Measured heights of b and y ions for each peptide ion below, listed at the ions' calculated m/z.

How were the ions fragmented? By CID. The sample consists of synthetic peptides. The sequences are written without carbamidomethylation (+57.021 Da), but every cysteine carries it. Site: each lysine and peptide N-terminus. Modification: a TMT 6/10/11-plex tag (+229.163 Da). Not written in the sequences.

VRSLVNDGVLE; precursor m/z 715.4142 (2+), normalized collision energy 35
BEGIN PEAKS
261.145;30 <y2>
329.239;30 <b1>
449.787;30 <b6²⁺>
485.340;30 <b2>
507.301;1000 <b7²⁺>
535.811;230 <b8²⁺>
572.372;30 <b3>
585.346;680 <b9²⁺>
641.888;390 <b10²⁺>
646.304;10 <y6>
685.456;50 <b4>
784.524;50 <b5>
858.457;50 <y8>
898.567;20 <b6>
1013.594;40 <b7>
1070.616;70 <b8>
1101.590;20 <y10>
1169.684;140 <b9>
1282.768;10 <b10>
END PEAKS

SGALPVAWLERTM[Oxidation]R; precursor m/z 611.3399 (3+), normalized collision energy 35
BEGIN PEAKS
558.345;1000 <b4>
589.311;500 <y9²⁺>
825.503;500 <b7>
829.450;500 <b13²⁺>
END PEAKS

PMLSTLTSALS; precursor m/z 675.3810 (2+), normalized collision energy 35
BEGIN PEAKS
478.251;250 <y5>
571.348;750 <b3>
658.380;500 <b4>
759.427;250 <b5>
872.511;750 <b6>
973.559;500 <b7>
1060.591;250 <b8>
1131.628;1000 <b9>
END PEAKS